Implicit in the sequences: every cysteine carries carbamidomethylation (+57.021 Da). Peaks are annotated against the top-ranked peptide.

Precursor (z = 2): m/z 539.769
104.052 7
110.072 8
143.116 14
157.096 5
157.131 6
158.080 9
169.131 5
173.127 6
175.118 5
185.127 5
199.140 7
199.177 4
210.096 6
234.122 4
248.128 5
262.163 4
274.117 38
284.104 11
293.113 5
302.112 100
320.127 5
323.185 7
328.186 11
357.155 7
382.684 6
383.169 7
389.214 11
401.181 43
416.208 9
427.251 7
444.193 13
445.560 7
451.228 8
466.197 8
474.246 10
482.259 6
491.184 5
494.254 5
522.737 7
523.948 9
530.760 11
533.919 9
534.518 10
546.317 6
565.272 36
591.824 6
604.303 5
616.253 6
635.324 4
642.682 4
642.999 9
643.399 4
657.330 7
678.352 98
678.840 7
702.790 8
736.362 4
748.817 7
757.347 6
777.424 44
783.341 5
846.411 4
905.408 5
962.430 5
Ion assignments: 302.11 [b2], 678.35 [y5], 777.42 [y6], 401.18 [b3], 274.12 [a2], 565.27 [y4], 284.10 [b2-H2O], 530.76 [p-H2O 2+], 389.21 [y6 2+], 451.23 [y3], 383.17 [b3-H2O], 757.35 [b6], 482.26 [y7 2+], 175.12 [y1]
Leading candidate: DWVLNEFR (confidence 99%)
Mods: none
Monoisotopic mass: 1077.5243 Da
Bond coverage: 7 of 7
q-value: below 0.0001
Source protein: Probable ATP-dependent RNA helicase DDX17 (DDX17, Q92841)
Measured neutral mass: 1077.523 Da
Order taken from the database: none

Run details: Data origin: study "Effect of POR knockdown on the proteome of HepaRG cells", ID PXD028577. The sample analysed here came from Homo sapiens. Experimental condition: strain: HepaRG; material: differentiated HepaRG cells; genotype: vector control. For digestion, trypsin was used. Instrument for these spectra: 6550 iFunnel Q-TOF LC/MS.